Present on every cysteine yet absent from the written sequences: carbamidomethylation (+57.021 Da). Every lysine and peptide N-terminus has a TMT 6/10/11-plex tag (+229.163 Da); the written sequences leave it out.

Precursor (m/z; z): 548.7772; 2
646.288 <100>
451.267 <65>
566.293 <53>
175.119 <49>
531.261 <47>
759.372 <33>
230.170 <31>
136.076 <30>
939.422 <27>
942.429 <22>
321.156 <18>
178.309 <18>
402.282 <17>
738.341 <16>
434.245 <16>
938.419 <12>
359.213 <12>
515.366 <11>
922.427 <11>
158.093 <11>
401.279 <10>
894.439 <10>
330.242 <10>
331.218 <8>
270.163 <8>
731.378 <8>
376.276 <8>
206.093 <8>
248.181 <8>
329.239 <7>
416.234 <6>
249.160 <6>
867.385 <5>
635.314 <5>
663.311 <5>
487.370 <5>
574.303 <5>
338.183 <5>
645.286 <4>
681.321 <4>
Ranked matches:
  EGN(+0.98)DLYR (prob. 0.99)
Error: -0.1 ppm
Share of listed intensity explained: 73%
Bond coverage: 6 of 6
Observed mass: 1095.540 Da
Order not shown by the fragments: none
Peak annotations:
ion	m/z
b4	646.288
y3	451.267
y4	566.293
y1	175.119
b3	531.261
b5	759.372
intact tag	230.170
imm. Y	136.076
y2-NH3	321.156
y6	738.341
y3-NH3	434.245
b1	359.213
b6	922.427
y1-NH3	158.093
a6	894.439
a1	331.218
a5	731.378
b2	416.234
y5-H2O	663.311
y2	338.183
y5	681.321

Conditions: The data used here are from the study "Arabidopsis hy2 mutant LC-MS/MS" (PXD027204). The material is from Arabidopsis thaliana. Sample details: strain: Col-4; material: seedlings; genotype: wild type; medium: half-strength Murashige and Skoog, 1% sucrose, agar; fraction: 5. Digested with trypsin. The fragmentation method was HCD, and the measurements were made on Orbitrap Fusion Lumos.